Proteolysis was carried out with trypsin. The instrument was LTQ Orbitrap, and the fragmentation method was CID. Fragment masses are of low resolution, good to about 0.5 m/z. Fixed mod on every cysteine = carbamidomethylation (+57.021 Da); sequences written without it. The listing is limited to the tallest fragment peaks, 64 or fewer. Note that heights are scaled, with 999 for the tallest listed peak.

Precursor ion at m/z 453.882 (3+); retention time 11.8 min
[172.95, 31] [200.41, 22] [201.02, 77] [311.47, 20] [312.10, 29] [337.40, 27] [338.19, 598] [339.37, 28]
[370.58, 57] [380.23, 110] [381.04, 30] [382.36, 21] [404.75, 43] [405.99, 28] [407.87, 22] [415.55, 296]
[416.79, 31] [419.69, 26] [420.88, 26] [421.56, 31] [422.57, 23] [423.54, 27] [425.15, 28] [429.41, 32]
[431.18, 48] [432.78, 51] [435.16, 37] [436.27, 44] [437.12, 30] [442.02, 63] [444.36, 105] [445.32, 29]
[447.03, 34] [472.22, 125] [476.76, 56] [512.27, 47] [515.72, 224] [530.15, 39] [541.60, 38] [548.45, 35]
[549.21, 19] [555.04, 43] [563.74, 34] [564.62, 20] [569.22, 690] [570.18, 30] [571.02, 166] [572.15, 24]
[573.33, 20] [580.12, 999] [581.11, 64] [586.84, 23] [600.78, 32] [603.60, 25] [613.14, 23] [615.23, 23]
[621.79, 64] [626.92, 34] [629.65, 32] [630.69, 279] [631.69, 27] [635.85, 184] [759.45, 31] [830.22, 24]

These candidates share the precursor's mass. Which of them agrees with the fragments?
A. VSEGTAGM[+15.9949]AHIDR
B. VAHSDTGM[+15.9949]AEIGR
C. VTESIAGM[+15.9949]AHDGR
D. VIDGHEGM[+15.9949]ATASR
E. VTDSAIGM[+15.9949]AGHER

The answer is C. Count the b and y ions that match: 3 for A, 4 for B, 13 for C, 2 for D and 5 for E.

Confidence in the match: secure
Fragment annotation:
mz,ion
201.02,b2
338.19,y10-H2O+++
380.23,y7++
415.55,y8++
472.22,y9++
515.72,y10++
530.15,b5
571.02,y11-H2O++
580.12,y11++
630.69,y12++
830.22,y8